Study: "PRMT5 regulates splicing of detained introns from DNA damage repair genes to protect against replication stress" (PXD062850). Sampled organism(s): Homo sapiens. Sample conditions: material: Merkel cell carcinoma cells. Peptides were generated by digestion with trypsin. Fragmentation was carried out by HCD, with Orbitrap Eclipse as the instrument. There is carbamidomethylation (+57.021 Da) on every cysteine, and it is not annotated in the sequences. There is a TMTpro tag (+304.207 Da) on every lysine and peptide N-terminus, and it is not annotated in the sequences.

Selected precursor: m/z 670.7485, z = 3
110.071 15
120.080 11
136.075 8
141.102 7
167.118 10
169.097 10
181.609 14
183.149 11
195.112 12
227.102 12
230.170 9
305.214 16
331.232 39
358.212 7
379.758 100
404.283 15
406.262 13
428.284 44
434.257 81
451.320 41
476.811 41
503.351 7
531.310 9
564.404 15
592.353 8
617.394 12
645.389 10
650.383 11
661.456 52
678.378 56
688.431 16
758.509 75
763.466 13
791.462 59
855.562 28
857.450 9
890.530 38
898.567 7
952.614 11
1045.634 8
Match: EPFLVPAPPPPLK
Certainty: confident, 99%
Lower-ranked matches: n/a
PTMs: only the fixed ones
Error: +1.3 ppm
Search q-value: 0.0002
Protein match: 7SK snRNA methylphosphate capping enzyme (MEPCE, Q7L2J0)
Position in protein: 9-21
Protein's organism: Homo sapiens
Measured neutral mass: 2009.224 Da
Residues whose order the peaks leave open: P6-A7
Fragment ions: 451.320 -> y1, 564.404 -> y2, 661.456 -> y3, 331.232 -> y3 2+, 758.509 -> y4, 379.758 -> y4 2+, 855.562 -> y5, 428.284 -> y5 2+, 952.614 -> y6, 476.811 -> y6 2+, 434.257 -> b1, 531.310 -> b2, 678.378 -> b3, 791.462 -> b4, 890.530 -> b5, 406.262 -> a1, 650.383 -> a3, 763.466 -> a4, 141.102 -> int. PA-CO, 167.118 -> int. PP-CO, 169.097 -> int. PA, 195.112 -> int. PP, 358.212 -> int. PFL, 120.080 -> imm F, 305.214 -> whole tag